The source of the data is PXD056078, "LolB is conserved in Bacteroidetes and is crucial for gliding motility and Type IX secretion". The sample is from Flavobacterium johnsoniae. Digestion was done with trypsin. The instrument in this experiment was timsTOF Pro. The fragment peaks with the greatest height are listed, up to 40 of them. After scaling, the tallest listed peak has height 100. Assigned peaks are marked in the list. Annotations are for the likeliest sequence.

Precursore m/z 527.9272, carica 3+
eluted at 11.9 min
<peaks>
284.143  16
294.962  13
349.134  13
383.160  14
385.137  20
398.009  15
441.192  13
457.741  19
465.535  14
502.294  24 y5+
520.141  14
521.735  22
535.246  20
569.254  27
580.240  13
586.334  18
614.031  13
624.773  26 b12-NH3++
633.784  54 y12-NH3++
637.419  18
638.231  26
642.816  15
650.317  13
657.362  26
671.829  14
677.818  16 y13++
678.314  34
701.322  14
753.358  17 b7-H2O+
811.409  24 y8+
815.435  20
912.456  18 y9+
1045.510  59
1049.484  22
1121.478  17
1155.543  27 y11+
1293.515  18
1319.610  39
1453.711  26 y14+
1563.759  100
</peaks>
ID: QVAQNETDGHNALGK 90%
Mods: none | Formula: C64H104N22O25 | Calculated mass: 1580.7543 Da | Precursor error: +3.5 ppm | Bonds covered: 6 of 14 | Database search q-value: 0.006 | Precursor neutral mass: 1580.760 Da